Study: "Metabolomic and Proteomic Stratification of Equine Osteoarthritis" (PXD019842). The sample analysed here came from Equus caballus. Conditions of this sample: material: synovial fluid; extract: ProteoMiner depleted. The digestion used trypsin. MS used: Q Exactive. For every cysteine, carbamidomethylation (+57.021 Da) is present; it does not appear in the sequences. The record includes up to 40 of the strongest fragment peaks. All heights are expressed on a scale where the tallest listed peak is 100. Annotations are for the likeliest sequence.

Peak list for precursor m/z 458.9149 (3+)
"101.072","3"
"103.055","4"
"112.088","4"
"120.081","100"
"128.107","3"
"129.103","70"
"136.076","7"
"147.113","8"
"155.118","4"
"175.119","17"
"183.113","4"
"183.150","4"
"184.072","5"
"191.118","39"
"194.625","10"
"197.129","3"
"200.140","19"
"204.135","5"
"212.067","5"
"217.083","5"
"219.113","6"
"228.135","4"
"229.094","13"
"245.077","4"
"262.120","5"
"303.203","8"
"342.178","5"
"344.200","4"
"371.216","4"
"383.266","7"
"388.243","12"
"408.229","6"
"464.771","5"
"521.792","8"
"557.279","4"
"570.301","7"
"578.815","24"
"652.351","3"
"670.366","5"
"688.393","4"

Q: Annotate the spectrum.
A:
101.072,immonium Q
112.088,immonium R-NH3
120.081,immonium F
175.119,y1
191.118,a2
194.625,y3^2
200.140,int. NL-CO
219.113,b2
228.135,int. NL
229.094,int. NN
262.120,int. FN
342.178,int. NNL
344.200,y6^2
371.216,y3-NH3
388.243,y3
408.229,y7^2
464.771,y8^2
521.792,y9^2
557.279,y5-NH3
570.301,y10-NH3^2
578.815,y10^2
652.351,y11^2
670.366,y6-NH3

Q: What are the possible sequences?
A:
- AFNNLQLADGRR [99%]

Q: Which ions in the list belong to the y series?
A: y1, y3, y6, y7, y8, y9, y10 and y11.

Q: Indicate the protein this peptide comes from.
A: Thrombospondin-4 (THBS4, F7E0P3), residues 113 to 124.

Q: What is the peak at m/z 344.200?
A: m/z 344.200 is y6^2: the last 6 residues (LADGRR), charge 2+.

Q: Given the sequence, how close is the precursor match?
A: Against the calculated m/z of 458.9127, the error is +4.7 ppm.